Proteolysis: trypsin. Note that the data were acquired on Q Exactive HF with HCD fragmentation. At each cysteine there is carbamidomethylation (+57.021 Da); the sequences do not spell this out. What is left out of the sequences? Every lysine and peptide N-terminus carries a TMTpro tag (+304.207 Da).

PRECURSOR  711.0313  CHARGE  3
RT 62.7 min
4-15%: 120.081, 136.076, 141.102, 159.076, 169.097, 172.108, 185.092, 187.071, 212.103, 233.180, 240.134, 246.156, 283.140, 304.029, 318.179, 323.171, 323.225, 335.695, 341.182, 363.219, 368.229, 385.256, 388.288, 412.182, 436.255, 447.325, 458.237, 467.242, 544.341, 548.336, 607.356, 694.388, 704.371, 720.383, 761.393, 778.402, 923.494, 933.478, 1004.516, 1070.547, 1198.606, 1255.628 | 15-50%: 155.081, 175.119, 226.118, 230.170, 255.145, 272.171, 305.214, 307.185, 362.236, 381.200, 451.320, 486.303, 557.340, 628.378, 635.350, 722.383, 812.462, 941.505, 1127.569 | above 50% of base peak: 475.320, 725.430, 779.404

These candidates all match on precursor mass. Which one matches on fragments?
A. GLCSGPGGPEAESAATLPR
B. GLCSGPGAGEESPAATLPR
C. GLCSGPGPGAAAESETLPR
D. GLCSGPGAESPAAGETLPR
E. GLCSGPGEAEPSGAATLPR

Answer: B (GLCSGPGAGEESPAATLPR).

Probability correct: 0.99
Marked peaks:
y1 175.119
y2 272.171
y3 385.256
y4 486.303
y5 557.340
y6 628.378
y7 725.430
y7 2+ 363.219
y8 812.462
y9 941.505
y10 1070.547
y11 1127.569
y12 1198.606
y13 1255.628
b1 362.236
b2 475.320
b3 635.350
b4 722.383
b5 779.404
b7 933.478
b8 1004.516
y2-NH3 255.145
y3-NH3 368.229
y9-H2O 923.494
b4-H2O 704.371
b5-H2O 761.393
a2 447.325
a3 607.356
a4 694.388
int. PA-CO 141.102
int. GP 155.081
int. GE-CO 159.076
int. PA 169.097
int. SP 185.092
int. GE 187.071
int. GPG 212.103
int. PGA 226.118
int. PAA 240.134
int. GPGA 283.140
int. PAAT 341.182
int. PGAGE 412.182
tag ion 305.214